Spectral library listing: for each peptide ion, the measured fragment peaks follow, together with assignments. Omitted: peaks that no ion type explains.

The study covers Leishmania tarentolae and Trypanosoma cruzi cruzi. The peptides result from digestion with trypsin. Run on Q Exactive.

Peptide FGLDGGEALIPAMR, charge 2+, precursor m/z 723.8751
    120.081,28 [Imm-F]
    143.118,4 [int. GL-CO]
    171.112,3 [int. GL]
    173.056,2 [int. DG]
    175.118,12 [y_1]
    177.101,8 [a_2]
    205.097,27 [b_2]
    229.117,5 [int. LD]
    244.093,4 [int. GGE]
    258.106,2 [int. GEA]
    286.139,7 [int. GLD]
    315.129,3 [int. GGEA]
    318.179,5 [b_3]
    343.162,3 [int. GLDG]
    359.119,4 [int. DGGE]
    377.196,3 [y_3]
    433.204,13 [b_4]
    457.222,13 [y_4-NH3]
    474.248,100 [y_4]
    587.333,31 [y_5]
    658.281,4 [b_7-H2O]
    700.417,27 [y_6]
    729.308,4 [b_8-H2O]
    747.324,3 [b_8]
    771.454,49 [y_7]
    832.419,2 [a_9]
    860.399,4 [b_9]
    900.488,15 [y_8]
    957.520,25 [y_9]
    1014.537,51 [y_10]
    1111.547,4 [y_11-H2O]
    1129.564,54 [y_11]
    1299.652,5 [y_13]
Confidence in the match: confident, 99%

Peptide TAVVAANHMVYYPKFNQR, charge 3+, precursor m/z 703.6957
    145.097,62 [a_2]
    173.092,90 [b_2]
    175.119,52 [y_1]
    395.220,21 [y_6(2+)]
    692.371,19 [y_5]
    789.438,100 [y_6]
    869.928,73 [y_14(2+)]
    870.435,84 [y_14(2+)+i]
    919.445,52 [y_15(2+)]
    952.506,29 [y_7]
    1115.577,57 [y_8]
    1214.641,25 [y_9]
    1215.653,33 [y_9+i]
Confidence in the match: confident, 99%

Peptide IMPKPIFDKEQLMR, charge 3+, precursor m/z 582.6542
    175.119,12 [y_1]
    183.149,32 [int. PI-CO]
    211.144,16 [int. PI]
    217.137,77 [a_2]
    226.155,43 [int. PK]
    245.131,7 [b_2]
    289.132,4 [y_2-NH3]
    358.214,6 [int. PIF]
    402.718,5 [y_6(2+)]
    419.246,5 [y_3]
    473.241,7 [int. PIFD]
    533.773,17 [y_8(2+)]
    547.302,14 [y_4]
    590.313,10 [y_9(2+)]
    629.833,8 [y_10-H2O(2+)]
    630.335,9 [y_10-H2O(2+)+i]
    638.837,89 [y_10(2+)]
    639.339,100 [y_10(2+)+i]
    676.344,19 [y_5]
    698.385,4 [int. PKPIFD]
    702.885,8 [y_11(2+)]
    703.385,12 [y_11(2+)+i]
    751.412,16 [y_12(2+)]
    804.440,11 [y_6]
    919.466,15 [y_7]
    1066.532,33 [y_8]
    1179.623,8 [y_9]
    1276.673,35 [y_10]
    1277.668,41 [y_10+i]
Confidence in the match: confident, 99%